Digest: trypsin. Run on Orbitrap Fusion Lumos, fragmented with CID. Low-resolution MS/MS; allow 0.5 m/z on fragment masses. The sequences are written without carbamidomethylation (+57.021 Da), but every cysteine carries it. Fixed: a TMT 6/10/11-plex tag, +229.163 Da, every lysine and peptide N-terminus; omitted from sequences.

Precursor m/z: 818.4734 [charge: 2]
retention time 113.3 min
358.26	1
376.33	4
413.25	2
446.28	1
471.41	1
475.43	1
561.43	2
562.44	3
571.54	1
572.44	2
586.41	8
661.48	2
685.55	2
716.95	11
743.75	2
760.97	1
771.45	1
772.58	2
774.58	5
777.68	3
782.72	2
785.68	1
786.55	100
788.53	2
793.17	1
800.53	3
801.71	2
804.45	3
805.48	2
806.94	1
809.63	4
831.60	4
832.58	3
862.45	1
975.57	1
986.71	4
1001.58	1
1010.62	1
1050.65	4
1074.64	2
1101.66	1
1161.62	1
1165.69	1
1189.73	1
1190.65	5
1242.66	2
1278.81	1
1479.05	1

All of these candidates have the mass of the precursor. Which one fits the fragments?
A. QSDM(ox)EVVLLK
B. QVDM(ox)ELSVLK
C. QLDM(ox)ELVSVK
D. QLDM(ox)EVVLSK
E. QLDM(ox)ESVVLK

Pick C, QLDM(ox)ELVSVK.

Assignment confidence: firm, 99%
What each peak is: b3 586.41; y5 774.58; y1 376.33; p-H2O(2+) 809.63; y7 1050.65; y3 562.44; b7 1074.64; y4 661.48; b6 975.57; b5 862.45; y2 475.43; b8 1161.62